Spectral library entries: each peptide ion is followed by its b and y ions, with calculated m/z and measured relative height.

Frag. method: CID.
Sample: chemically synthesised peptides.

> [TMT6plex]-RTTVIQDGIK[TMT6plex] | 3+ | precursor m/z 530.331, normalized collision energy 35
193.6393=1 [b1²⁺]
244.1631=3 [b2²⁺]
273.6943=2 [y3²⁺]
294.6870=5 [b3²⁺]
331.2077=2 [y4²⁺]
344.2212=10 [b4²⁺]
376.2757=70 [y1]
386.2713=27 [b1]
395.2370=2 [y5²⁺]
400.7632=17 [b5²⁺]
451.7791=6 [y6²⁺]
464.7925=37 [b6²⁺]
487.3190=10 [b2]
489.3598=14 [y2]
501.3133=4 [y7²⁺]
522.3060=92 [b7²⁺]
546.3813=100 [y3]
550.8167=31 [b8²⁺]
551.8371=30 [y8²⁺]
588.3667=3 [b3]
607.3588=23 [b9²⁺]
661.4082=42 [y4]
687.4351=12 [b4]
789.4668=10 [y5]
800.5192=13 [b5]
902.5508=4 [y6]
928.5778=3 [b6]
1043.6046=5 [b7]
1100.6261=3 [b8]
1102.6670=1 [y8]
1213.7102=1 [b9]

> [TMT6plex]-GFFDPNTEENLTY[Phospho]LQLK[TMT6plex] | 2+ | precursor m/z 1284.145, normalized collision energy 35
376.2757=3 [y1]
434.2601=4 [b2]
489.3598=4 [y2]
581.3285=5 [b3]
617.4184=5 [y3]
696.3555=100 [b4]
730.5024=6 [y4]
907.4511=3 [b6]
973.5321=4 [y5]
1008.4988=2 [b7]
1074.5798=5 [y6]
1137.5414=7 [b8]
1187.6638=4 [y7]
1266.5840=13 [b9]
1301.7068=5 [y8]
1380.6270=3 [b10]
1430.7494=2 [y9]
1493.7109=4 [b11]
1594.7587=3 [b12]
1660.8396=4 [y11]
1774.8826=8 [y12]
1837.7883=3 [b13]
1871.9353=51 [y13]
1950.8724=3 [b14]
1986.9623=2 [y14]

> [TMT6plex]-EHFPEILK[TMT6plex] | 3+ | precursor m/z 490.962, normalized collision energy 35
245.1835=2 [y2²⁺]
248.6395=1 [b2²⁺]
322.1737=8 [b3²⁺]
359.2128=4 [b1]
370.7001=4 [b4²⁺]
376.2757=38 [y1]
414.7733=100 [y5²⁺]
435.2214=68 [b5²⁺]
496.2717=13 [b2]
548.3054=13 [b7²⁺]
602.4438=26 [y3]
643.3401=67 [b3]
731.4865=7 [y4]
828.5392=6 [y5]
869.4355=2 [b5]

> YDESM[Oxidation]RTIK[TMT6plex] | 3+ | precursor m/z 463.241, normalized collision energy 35
245.1835=1 [y2²⁺]
279.0975=19 [b2]
373.7579=6 [y4²⁺]
376.2757=33 [y1]
399.6580=3 [b6²⁺]
408.1401=6 [b3]
447.2756=15 [y5²⁺]
450.1818=9 [b7²⁺]
489.3598=7 [y2]
490.7917=23 [y6²⁺]
495.1722=1 [b4]
506.7238=9 [b8²⁺]
555.3129=100 [y7²⁺]
590.4075=2 [y3]
612.8264=51 [y8²⁺]
642.2076=2 [b5]

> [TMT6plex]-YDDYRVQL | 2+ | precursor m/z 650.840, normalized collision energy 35
393.2336=2 [b1]
471.7296=9 [b5²⁺]
508.2605=13 [b2]
515.3300=1 [y4]
521.2638=4 [b6²⁺]
585.2931=10 [b7²⁺]
623.2874=100 [b3]
678.3933=92 [y5]
786.3508=2 [b4]
793.4203=10 [y6]
908.4472=2 [y7]

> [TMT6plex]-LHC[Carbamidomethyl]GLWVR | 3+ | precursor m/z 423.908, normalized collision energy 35
175.1190=9 [y1]
230.6370=5 [y3²⁺]
240.6602=30 [b2²⁺]
274.1874=14 [y2]
287.1790=2 [y4²⁺]
315.6897=4 [y5²⁺]
320.6756=36 [b3²⁺]
343.2543=24 [b1]
349.1863=69 [b4²⁺]
395.7051=75 [y6²⁺]
405.7283=36 [b5²⁺]
460.2667=74 [y3]
464.2345=4 [y7²⁺]
480.3132=100 [b2]
498.7680=13 [b6²⁺]
548.3022=9 [b7²⁺]
573.3508=27 [y4]
630.3722=59 [y5]
697.3653=5 [b4]
790.4028=18 [y6]
810.4493=3 [b5]

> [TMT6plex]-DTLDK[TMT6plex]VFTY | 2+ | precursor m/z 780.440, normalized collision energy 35
345.1971=16 [b1]
446.2448=7 [b2]
516.3105=39 [b5²⁺]
559.3289=7 [b3]
565.8447=66 [b6²⁺]
639.3789=87 [b7²⁺]
674.3558=100 [b4]
689.9028=55 [b8²⁺]
886.5236=86 [y5]
1001.5505=12 [y6]
1031.6138=4 [b5]
1114.6345=7 [y7]
1130.6821=5 [b6]
1215.6823=21 [y8]
1277.7506=2 [b7]

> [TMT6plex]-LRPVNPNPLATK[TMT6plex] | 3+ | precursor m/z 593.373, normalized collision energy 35
343.2543=1 [b1]
348.2419=2 [b4²⁺]
376.2757=11 [y1]
379.7523=13 [y5²⁺]
405.2634=12 [b5²⁺]
453.7898=10 [b6²⁺]
477.3234=26 [y2]
485.3002=3 [y7²⁺]
510.8112=100 [b7²⁺]
548.3605=50 [y3]
559.3376=30 [b8²⁺]
615.8796=39 [b9²⁺]
651.3982=28 [b10²⁺]
661.4446=11 [y4]
701.9221=4 [b11²⁺]
718.4328=3 [y11²⁺]
758.4974=55 [y5]
809.5195=13 [b5]
872.5403=2 [y6]
969.5930=4 [y7]
1020.6152=15 [b7]

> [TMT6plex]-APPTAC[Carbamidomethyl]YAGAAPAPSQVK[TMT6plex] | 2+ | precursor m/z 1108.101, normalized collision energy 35
376.2757=5 [y1]
475.3441=3 [y2]
596.3605=2 [b4]
603.4027=2 [y3]
667.3976=3 [b5]
690.4348=1 [y4]
787.4875=15 [y5]
827.4283=3 [b6]
858.5247=2 [y6]
955.5774=39 [y7]
958.0009=100 [y17²⁺]
990.4916=3 [b7]
1026.6145=12 [y8]
1061.5287=7 [b8]
1097.6516=2 [y9]
1118.5502=2 [b9]
1154.6731=6 [y10]
1189.5873=11 [b10]
1225.7102=5 [y11]
1260.6244=23 [b11]
1388.7736=2 [y12]
1428.7144=10 [b13]
1548.8042=3 [y13]
1740.8577=1 [b16]
1839.9260=2 [b17]
1914.9945=6 [y17]